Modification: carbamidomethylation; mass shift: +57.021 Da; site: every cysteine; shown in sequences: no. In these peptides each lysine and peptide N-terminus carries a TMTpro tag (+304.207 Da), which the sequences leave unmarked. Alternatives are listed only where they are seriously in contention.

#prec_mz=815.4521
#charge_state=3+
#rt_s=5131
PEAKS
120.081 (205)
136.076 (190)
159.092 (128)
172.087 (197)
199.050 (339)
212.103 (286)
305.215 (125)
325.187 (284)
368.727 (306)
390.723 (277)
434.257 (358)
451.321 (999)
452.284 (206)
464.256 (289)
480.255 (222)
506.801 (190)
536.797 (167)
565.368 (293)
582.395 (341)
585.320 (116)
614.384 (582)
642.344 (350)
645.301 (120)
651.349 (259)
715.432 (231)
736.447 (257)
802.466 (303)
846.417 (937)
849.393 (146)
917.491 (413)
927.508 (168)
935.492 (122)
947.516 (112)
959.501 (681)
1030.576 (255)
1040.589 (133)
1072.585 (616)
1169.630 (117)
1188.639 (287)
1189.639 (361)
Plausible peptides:
#1 EPAEDILQTLLDSTYK	99%
Mods: only the fixed ones; Elemental formula: C97[13C]14H180N20[15N]4O36; Explained intensity: 48%; Bond coverage: 10 of 15; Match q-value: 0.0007; Protein match: Lanosterol 14-alpha demethylase (Cyp51a1, Q8K0C4); Position in protein: 276-291; Protein's organism: Mus musculus; Neutral mass: 2443.334 Da; Order not shown by the fragments: P2-D5, Q8-L10
Assigned peaks: 451.321: y1, 846.417: b5, 959.501: b6, 1072.585: b7, 614.384: y2, 917.491: y5, 434.257: b1, 802.466: y4, 1030.576: y6, 715.432: y3, 136.076: imm Y, 305.215: whole tag

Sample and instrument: Sample species: Mus musculus. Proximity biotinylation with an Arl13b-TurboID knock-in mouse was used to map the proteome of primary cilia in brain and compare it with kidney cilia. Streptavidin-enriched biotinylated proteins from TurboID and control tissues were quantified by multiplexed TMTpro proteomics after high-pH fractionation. Conditions of this sample: extract: streptavidin-enriched biotinylated proteins; fraction: fraction 7. Proteins were digested with trypsin. Tandem mass spectra were obtained by HCD.